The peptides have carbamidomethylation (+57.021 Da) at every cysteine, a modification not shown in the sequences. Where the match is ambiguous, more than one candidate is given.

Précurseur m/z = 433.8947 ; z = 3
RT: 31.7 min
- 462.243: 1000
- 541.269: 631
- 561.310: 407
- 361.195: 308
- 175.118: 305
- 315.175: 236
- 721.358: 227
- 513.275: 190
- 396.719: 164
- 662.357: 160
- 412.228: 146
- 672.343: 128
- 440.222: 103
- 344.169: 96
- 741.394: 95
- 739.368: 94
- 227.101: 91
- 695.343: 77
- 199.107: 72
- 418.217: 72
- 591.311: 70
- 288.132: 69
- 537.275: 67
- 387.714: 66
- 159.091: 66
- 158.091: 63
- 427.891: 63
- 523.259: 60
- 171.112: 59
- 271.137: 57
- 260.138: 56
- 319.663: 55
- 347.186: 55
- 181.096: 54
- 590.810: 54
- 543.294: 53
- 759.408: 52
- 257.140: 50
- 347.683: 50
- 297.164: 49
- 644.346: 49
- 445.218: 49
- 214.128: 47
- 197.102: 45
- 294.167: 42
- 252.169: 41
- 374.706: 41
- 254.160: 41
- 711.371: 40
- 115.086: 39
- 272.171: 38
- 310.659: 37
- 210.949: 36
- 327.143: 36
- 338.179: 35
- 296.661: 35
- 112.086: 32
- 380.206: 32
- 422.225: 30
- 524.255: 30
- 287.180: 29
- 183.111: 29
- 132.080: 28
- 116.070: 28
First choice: TGRPEPTVTWR
Assignment confidence: 99%
PTMs: none; Explained intensity: 80%; Stretches of unproven order: T1-R3
Peak labels: 112.086 [imm. R-NH3], 158.091 [b3 2+], 159.091 [imm. W], 171.112 [internal-PT-CO], 175.118 [y1], 181.096 [internal-PT-H2O], 199.107 [internal-PT], 214.128 [internal-GR], 227.101 [internal-PE], 254.160 [internal-RP], 260.138 [internal-TW-CO], 271.137 [b5 2+], 287.180 [a3], 288.132 [internal-TW], 297.164 [b3-H2O], 310.659 [b6-H2O 2+], 315.175 [b3], 319.663 [b6 2+], 344.169 [y2-NH3], 361.195 [y2], 380.206 [y6 2+], 412.228 [b4], 427.891 [p-H2O 3+], 440.222 [internal-GRPE], 445.218 [y3-NH3], 462.243 [y3], 513.275 [a5], 523.259 [b5-H2O], 541.269 [b5], 561.310 [y4], 590.810 [y10-H2O 2+], 591.311 [y10-H2O 2+ iso1], 644.346 [y5-H2O], 662.357 [y5], 711.371 [a7], 721.358 [b7-H2O], 739.368 [b7], 741.394 [y6-H2O], 759.408 [y6]

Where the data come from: Source species: Homo sapiens. The method of fragmentation was HCD.